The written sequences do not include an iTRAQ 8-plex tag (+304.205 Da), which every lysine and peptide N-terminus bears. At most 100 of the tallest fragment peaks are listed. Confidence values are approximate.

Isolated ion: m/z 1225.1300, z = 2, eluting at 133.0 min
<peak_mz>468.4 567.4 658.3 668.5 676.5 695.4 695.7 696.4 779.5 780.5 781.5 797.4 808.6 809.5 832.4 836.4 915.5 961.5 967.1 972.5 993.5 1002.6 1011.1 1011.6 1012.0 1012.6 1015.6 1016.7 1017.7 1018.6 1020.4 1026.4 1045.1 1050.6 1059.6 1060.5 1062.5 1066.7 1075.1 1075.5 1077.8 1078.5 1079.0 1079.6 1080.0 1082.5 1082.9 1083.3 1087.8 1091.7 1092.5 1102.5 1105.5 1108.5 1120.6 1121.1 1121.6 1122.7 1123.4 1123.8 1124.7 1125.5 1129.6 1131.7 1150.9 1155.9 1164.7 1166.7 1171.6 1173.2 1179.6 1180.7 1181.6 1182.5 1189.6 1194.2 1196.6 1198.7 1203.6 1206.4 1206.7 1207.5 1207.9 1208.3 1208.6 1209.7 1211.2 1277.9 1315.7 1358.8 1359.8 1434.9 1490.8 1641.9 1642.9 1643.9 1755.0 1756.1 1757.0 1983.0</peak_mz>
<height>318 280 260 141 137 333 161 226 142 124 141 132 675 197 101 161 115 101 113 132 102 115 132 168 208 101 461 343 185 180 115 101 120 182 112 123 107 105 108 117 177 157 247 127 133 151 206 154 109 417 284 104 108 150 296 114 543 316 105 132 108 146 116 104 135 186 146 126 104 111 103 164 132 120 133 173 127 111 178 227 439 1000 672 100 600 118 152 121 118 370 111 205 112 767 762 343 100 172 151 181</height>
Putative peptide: YVQLPADEVDTQLLQDAAR
Certainty: fairly high
Other contenders: nothing close
Modified residues: only the fixed ones
Formula: C100[13C]7H173N28[15N]O36
Monoisotopic mass: 2448.2803 Da
Precursor error: -14.2 ppm
Intensity explained: 28%
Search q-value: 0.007
From protein: U6 snRNA-associated Sm-like protein LSm2 (Lsm2, A6KTP7)
Protein's organism: Rattus norvegicus
Fragment ions:
y9 1015.6
y12 1358.8
y15 1641.9
y16 1755.0
b1 468.4
b2 567.4
b3 695.4
b4 808.6
b7 1091.7
b10 1434.9
b8-17 1203.6
b4 iso1 809.5
y9 iso1 1016.7
b7 iso1 1092.5
y12 iso1 1359.8
y15 iso1 1642.9

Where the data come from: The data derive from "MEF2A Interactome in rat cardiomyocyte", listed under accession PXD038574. The origin of the sample is Rattus norvegicus. Experimental condition: strain: Sprague Dawley; material: primary neonatal cardiomyocytes; treatment: anti-Flag immunoprecipitation; medium: DMEM/F12 with 10% fetal bovine serum; mixed conditions: 3 Flag-MEF2A transfected and 3 non-transfected control IPs. enzyme=trypsin. Fragmentation was carried out by CID, with Orbitrap Fusion as the instrument. Expect fragment mass errors of up to 0.5 m/z.